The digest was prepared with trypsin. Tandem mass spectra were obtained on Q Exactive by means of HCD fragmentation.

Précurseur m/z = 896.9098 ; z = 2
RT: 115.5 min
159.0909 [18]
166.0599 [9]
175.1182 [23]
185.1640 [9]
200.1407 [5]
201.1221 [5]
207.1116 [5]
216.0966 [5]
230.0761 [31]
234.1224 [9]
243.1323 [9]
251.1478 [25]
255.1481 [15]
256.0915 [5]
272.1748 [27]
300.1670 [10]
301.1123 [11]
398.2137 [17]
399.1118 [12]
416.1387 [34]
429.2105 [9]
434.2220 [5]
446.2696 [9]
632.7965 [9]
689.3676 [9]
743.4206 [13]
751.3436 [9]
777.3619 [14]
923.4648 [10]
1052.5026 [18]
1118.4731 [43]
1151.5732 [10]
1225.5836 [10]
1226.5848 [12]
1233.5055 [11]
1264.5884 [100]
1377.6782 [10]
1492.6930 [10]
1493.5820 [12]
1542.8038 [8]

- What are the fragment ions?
  175.1182 y1 | 446.2696 y4 | 689.3676 y6 | 923.4648 y8 | 1052.5026 y9 | 1264.5884 y11 | 632.7965 y11 2+ | 1377.6782 y12 | 1492.6930 y13 | 230.0761 b2 | 301.1123 b3 | 416.1387 b4 | 399.1118 b4-NH3 | 201.1221 SI internal | 159.0909 W immonium

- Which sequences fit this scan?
  1) DNADLPDESFGWSIAR (0.99)

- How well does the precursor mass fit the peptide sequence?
  m/z calculated: 896.9105. Resulting error: -0.7 ppm.

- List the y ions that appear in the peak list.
  y1, y4, y6, y8, y9, y11, y12 and y13.